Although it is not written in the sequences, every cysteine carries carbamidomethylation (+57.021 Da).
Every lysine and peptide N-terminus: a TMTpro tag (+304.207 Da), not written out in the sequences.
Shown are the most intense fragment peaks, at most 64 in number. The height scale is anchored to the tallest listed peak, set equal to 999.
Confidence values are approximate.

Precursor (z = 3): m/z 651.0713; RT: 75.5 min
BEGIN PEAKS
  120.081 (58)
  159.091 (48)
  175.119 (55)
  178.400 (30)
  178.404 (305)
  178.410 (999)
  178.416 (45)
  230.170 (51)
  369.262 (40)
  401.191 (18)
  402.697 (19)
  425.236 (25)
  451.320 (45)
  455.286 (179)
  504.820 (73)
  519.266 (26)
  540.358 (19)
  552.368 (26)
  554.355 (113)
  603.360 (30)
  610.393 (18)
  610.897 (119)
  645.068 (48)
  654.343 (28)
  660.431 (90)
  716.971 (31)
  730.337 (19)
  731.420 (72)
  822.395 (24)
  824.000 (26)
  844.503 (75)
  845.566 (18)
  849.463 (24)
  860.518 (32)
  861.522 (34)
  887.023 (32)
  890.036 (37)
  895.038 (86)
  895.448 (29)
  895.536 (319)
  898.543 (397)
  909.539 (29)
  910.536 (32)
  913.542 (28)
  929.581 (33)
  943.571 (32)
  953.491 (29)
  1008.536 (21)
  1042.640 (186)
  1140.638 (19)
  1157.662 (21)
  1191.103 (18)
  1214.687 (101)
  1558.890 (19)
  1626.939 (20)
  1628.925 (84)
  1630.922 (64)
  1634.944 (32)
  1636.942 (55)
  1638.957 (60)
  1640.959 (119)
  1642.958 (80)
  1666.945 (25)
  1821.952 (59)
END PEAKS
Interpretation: KGDVVIVLTGWR (99%)
Formula: C78[13C]14H153N19[15N]4O22
Mass error: +0.5 ppm
Matched intensity: 27%
Cleavages seen: 9 of 11
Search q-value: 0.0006
From protein: Pyruvate kinase PKM (PKM, P14618)
Location: 505-516
Taxon: Homo sapiens
Observed mass: 1950.192 Da
Stretches of unproven order: T9-W11
Fragment ions: y(9) = 1042.640; b(3)(2+) = 455.286; b(6)(2+) = 610.897; b(5)(2+) = 554.355; y(11) = 1214.687; b(7)(2+) = 660.431; y(7) = 844.503; b(4)(2+) = 504.820; y(6) = 731.420; y(1) = 175.119; p-H2O(3+) = 645.068; Imm-W = 159.091; b(1)(2+) = 369.262; y(8) = 943.571; b(8)(2+) = 716.971; y(4) = 519.266; y(10) = 1157.662; y(10)-NH3 = 1140.638; y(3)-NH3 = 401.191

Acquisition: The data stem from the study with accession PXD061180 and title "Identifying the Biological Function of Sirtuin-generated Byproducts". Sample source (organism): Homo sapiens. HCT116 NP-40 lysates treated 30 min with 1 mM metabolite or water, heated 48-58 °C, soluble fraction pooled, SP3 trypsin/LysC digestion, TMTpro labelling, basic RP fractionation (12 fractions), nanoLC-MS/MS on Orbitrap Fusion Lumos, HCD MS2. The proteins underwent trypsin digestion. Run on Orbitrap Fusion Lumos, fragmented with HCD.